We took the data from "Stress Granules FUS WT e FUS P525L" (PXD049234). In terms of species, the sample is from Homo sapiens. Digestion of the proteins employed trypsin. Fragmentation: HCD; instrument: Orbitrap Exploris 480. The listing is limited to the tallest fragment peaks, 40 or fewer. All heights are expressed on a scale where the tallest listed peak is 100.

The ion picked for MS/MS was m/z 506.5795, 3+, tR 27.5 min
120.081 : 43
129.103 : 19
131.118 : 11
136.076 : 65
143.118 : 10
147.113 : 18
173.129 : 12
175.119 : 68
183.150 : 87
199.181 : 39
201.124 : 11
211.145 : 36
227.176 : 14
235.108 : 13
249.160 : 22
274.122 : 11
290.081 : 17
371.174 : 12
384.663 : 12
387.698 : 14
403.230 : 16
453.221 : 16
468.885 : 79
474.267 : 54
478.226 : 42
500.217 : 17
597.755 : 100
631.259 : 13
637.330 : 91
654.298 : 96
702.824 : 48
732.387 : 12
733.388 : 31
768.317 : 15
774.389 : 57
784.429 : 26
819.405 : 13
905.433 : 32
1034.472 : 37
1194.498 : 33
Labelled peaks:
175.119 → y1
403.230 → y3
474.267 → y4
637.330 → y5
774.389 → y6
387.698 → y6^2
905.433 → y7
453.221 → y7^2
1034.472 → y8
1194.498 → y9
597.755 → y9^2
654.298 → y10^2
702.824 → y11^2
468.885 → y11^3
211.145 → b2
183.150 → a2
235.108 → internal-YA
274.122 → internal-LC(cam)
290.081 → internal-C(cam)E
371.174 → internal-PLC(cam)
500.217 → internal-PLC(cam)E
631.259 → internal-PLC(cam)EM
768.317 → internal-PLC(cam)EMH
136.076 → imm(Y)
Assignment: LPLC(cam)EMHYALDR
Certainty: confident
Other candidates: none
Chemical formula: C66H104N18O19S2
Share of listed intensity explained: 75%
From protein: Probable helicase with zinc finger domain (HELZ, P42694)
Protein positions: 598-609
Species: Homo sapiens